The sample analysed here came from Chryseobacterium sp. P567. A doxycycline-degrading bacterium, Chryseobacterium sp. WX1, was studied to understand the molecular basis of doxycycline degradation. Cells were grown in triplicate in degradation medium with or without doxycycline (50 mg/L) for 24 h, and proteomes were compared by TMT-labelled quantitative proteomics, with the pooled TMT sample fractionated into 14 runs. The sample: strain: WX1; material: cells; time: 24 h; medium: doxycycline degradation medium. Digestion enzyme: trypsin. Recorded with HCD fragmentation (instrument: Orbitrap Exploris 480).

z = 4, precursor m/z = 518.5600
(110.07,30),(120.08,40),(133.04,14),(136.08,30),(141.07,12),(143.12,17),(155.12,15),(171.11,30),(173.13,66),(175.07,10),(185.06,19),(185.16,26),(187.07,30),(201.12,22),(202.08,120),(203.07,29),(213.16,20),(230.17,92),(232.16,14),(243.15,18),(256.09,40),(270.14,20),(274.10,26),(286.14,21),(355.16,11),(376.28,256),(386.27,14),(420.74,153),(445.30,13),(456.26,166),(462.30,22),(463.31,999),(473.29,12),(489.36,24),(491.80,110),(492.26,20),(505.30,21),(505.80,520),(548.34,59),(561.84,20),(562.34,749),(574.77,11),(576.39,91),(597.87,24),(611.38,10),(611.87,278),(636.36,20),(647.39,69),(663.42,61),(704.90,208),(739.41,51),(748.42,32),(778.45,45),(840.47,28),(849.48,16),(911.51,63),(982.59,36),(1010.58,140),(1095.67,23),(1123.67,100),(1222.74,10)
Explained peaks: 143.12 = AV-CO internal; 171.11 = AV internal; 173.13 = SI-CO internal; 175.07 = DS-CO internal; 185.06 = DS-H2O internal; 185.16 = VL-CO internal; 187.07 = DA internal; 201.12 = SI internal; 203.07 = DS internal; 213.16 = VL internal; 230.17 = whole tag; 232.16 = y2++; 256.09 = ADS-H2O internal; 274.10 = ADS internal; 286.14 = DAV internal; 376.28 = y1; 386.27 = b1; 420.74 = b5++; 445.30 = y2-H2O; 456.26 = b6++; 463.31 = y2; 505.80 = b7++; 562.34 = b8++; 576.39 = y3; 611.87 = b9++; 647.39 = b10++; 663.42 = y4; 704.90 = b11++; 739.41 = b12-H2O++; 748.42 = b12++; 778.45 = y5; 840.47 = b5; 849.48 = y6; 911.51 = b6; 982.59 = a7; 1010.58 = b7; 1095.67 = a8; 1123.67 = b8; 1222.74 = b9
Candidate peptides:
#1 (tmt)-RPELDAVLVADSISK(tmt), 0.99
PTMs: a TMT 6/10/11-plex tag on the N-terminus and a TMT 6/10/11-plex tag on K15
Elemental formula: C86[13C]8H161N21[15N]2O28
Precursor error: +0.9 ppm
Explained intensity: 87%
Neutral mass: 2070.211 Da
Order not shown by the fragments: P2-D5